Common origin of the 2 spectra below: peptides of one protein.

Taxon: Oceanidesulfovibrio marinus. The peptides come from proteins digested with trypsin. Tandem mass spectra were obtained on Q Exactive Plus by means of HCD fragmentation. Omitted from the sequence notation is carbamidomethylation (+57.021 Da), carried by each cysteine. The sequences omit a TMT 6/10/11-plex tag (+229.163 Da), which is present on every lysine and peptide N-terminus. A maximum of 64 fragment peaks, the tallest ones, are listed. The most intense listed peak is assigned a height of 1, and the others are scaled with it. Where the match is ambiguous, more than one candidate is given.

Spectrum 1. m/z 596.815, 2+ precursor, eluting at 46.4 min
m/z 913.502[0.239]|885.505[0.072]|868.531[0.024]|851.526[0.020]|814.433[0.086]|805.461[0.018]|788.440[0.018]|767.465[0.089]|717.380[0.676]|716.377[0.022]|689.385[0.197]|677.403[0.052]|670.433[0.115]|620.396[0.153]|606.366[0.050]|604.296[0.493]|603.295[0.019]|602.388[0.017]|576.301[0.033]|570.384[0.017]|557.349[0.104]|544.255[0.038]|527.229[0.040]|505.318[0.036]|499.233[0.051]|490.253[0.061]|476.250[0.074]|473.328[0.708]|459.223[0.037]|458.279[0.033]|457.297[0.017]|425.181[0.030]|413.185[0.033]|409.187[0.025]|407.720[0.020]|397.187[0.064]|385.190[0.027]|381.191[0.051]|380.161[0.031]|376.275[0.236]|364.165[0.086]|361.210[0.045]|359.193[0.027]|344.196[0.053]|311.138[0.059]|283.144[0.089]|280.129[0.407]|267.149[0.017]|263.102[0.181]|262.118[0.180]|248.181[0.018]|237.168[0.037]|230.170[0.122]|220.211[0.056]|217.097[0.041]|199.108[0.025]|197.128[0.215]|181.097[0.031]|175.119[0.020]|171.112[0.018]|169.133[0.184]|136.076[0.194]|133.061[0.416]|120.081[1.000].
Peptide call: MENIPVFN
Certainty: very strong
Annotation:
mz,ion
120.081,immonium F
133.061,y1
169.133,int PV-CO
197.128,int PV
230.170,intact tag
262.118,y2-H2O
263.102,y2-NH3
280.129,y2
344.196,int PVF
361.210,b1
459.223,y4-NH3
476.250,y4
490.253,b2
576.301,a3
604.296,b3
689.385,a4
717.380,b4
814.433,b5
885.505,a6
913.502,b6

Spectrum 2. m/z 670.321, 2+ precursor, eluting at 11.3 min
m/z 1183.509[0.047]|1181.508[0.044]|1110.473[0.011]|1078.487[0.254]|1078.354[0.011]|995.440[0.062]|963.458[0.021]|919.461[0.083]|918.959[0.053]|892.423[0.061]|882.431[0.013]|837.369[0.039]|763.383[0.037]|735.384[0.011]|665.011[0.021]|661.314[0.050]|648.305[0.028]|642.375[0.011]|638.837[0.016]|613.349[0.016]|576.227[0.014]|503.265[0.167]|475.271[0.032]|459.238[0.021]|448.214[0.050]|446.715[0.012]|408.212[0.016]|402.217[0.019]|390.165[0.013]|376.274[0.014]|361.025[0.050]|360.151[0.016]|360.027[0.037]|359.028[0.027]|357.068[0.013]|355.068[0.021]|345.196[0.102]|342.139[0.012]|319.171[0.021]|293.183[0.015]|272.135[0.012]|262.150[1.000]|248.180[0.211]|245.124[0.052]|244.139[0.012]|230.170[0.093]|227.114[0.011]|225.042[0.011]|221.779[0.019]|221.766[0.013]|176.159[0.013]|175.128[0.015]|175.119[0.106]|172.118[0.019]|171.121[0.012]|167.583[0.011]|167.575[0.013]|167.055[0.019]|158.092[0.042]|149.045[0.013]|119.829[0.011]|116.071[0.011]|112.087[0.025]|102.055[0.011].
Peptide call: DGTPYEADSR
Certainty: very strong
Annotation:
mz,ion
102.055,immonium E
112.087,immonium R-NH3
158.092,y1-NH3
175.119,y1
230.170,intact tag
244.139,y2-H2O
245.124,y2-NH3
262.150,y2
345.196,b1
360.151,y3-NH3
390.165,int PYE
402.217,b2
448.214,y4
475.271,a3
503.265,b3
576.227,int PYEAD
661.314,precursor-H2O++
735.384,a5
763.383,b5
837.369,y7
892.423,b6
963.458,b7
995.440,y9
1078.487,b8

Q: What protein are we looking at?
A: Glutamine synthetase (DQK91_03950, A0A6P1ZJN8).

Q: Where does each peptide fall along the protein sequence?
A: MENIPVFN (1-8), DGTPYEADSR (106-115).

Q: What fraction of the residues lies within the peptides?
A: Of the 448 residues in the protein, the peptides cover 18, or 4%.